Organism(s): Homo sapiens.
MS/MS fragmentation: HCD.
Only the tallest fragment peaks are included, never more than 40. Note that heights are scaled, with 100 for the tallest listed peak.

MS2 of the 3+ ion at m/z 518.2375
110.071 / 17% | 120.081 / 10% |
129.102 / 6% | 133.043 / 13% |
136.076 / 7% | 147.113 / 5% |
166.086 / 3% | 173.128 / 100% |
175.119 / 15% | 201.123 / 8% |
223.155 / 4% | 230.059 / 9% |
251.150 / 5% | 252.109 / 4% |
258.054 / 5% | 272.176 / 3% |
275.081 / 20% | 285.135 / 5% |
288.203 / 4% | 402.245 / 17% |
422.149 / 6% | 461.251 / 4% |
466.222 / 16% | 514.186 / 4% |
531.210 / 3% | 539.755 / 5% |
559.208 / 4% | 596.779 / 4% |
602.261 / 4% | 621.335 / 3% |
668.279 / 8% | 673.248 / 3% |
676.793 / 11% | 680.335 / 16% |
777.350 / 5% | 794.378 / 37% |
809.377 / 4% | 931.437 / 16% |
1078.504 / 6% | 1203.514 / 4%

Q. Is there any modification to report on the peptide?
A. Yes: carbamidomethylation on C3.

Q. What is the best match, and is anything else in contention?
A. {"SLC(cam)NFHNYDNLR": 0.99}

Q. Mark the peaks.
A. 175.119 [y1]; 288.203 [y2]; 402.245 [y3]; 680.335 [y5]; 794.378 [y6]; 931.437 [y7]; 466.222 [y7^2]; 1078.504 [y8]; 539.755 [y8^2]; 596.779 [y9^2]; 676.793 [y10^2]; 201.123 [b2]; 777.350 [y6-17]; 668.279 [y10-17^2]; 173.128 [a2]; 252.109 [internal HN]; 275.081 [internal C(cam)N]; 285.135 [internal FH]; 422.149 [internal C(cam)NF]; 559.208 [internal C(cam)NFH]; 110.071 [imm. H]; 120.081 [imm. F]; 133.043 [imm. C(cam)]; 136.076 [imm. Y]

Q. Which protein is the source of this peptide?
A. Glutaminase kidney isoform, mitochondrial (GLS, O94925), residues 523 to 534.

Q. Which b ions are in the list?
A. b2.